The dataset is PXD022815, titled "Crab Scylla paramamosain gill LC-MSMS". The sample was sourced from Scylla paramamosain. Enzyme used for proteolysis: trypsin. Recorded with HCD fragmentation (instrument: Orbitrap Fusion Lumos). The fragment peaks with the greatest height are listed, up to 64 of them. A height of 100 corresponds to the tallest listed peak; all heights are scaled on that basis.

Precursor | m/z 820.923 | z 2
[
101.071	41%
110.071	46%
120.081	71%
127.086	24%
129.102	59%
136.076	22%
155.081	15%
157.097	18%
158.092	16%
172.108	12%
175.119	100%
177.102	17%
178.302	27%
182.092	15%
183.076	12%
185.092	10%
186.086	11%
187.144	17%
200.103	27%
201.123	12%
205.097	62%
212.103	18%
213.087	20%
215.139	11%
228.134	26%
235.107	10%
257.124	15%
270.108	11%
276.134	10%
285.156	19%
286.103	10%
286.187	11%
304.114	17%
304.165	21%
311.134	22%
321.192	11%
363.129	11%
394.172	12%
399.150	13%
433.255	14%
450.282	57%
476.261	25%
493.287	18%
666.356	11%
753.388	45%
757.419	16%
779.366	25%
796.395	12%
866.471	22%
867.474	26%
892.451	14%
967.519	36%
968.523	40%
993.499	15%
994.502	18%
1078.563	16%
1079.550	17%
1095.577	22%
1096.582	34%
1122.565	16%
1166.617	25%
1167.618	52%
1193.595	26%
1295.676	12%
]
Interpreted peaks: none
Best match: no reliable match